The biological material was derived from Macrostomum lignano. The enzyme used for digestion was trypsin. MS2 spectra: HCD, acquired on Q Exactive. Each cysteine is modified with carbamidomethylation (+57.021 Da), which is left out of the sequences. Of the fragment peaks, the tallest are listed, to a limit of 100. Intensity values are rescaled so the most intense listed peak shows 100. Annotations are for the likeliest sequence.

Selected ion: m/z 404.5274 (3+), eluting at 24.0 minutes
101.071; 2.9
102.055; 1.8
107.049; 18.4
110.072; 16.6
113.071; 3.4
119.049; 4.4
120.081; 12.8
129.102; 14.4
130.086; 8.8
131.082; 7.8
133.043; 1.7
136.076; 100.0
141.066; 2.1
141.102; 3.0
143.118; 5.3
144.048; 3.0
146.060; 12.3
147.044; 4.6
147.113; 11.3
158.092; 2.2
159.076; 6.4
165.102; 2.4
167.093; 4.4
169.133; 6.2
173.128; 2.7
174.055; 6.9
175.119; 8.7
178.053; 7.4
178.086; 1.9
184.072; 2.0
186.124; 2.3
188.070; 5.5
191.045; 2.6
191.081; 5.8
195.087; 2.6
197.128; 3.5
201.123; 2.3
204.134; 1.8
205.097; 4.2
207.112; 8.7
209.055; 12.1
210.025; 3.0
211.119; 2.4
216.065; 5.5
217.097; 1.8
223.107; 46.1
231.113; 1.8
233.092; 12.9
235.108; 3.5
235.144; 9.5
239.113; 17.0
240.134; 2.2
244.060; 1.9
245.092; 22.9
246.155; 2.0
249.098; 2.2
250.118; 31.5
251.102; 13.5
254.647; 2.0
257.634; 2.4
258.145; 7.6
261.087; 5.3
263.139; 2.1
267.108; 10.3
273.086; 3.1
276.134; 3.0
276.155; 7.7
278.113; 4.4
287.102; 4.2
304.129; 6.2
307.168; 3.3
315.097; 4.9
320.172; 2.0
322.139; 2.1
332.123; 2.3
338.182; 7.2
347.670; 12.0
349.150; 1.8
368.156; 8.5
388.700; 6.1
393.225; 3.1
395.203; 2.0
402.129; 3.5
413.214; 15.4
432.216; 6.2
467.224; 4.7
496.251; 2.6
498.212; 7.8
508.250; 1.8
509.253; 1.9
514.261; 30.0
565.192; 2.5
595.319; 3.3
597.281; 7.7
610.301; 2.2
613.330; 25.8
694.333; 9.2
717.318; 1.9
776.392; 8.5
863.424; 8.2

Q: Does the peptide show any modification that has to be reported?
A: No modification to report.

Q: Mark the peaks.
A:
| m/z | ion |
|---|---|
| 147.113 | y1 |
| 276.155 | y2 |
| 413.214 | y3 |
| 207.112 | y3^2 |
| 514.261 | y4 |
| 257.634 | y4^2 |
| 613.330 | y5 |
| 307.168 | y5^2 |
| 776.392 | y6 |
| 388.700 | y6^2 |
| 863.424 | y7 |
| 432.216 | y7^2 |
| 278.113 | b2 |
| 349.150 | b3 |
| 129.102 | y1-H2O |
| 130.086 | y1-NH3 |
| 258.145 | y2-H2O |
| 395.203 | y3-H2O |
| 496.251 | y4-H2O |
| 595.319 | y5-H2O |
| 261.087 | b2-NH3 |
| 332.123 | b3-NH3 |
| 250.118 | a2 |
| 131.082 | int(AS-CO) |
| 141.066 | int(AS-H2O) |
| 159.076 | int(AS) |
| 173.128 | int(VT-CO) |
| 201.123 | int(VT) |
| 211.119 | int(TH-CO) |
| 223.107 | int(SY-CO) |
| 233.092 | int(SY-H2O) |
| 235.108 | int(YA) |
| 235.144 | int(YV-CO) |
| 239.113 | int(TH) |
| 249.098 | int(HE-H2O) |
| 251.102 | int(SY) |
| 263.139 | int(YV) |
| 267.108 | int(HE) |
| 304.129 | int(YAS-H2O) |
| 320.172 | int(VTH-H2O) |
| 322.139 | int(YAS) |
| 338.182 | int(VTH) |
| 368.156 | int(THE) |
| 467.224 | int(VTHE) |
| 102.055 | imm E |
| 110.072 | imm H |
| 136.076 | imm Y |

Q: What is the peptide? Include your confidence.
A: NYASYVTHEK (prob. 99%)

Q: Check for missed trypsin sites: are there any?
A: No.

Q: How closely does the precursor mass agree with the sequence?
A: Theoretical m/z 404.5279; mass error -1.2 ppm.

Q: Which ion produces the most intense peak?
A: The m/z 136.076 peak is imm Y, meaning the immonium ion of tyrosine.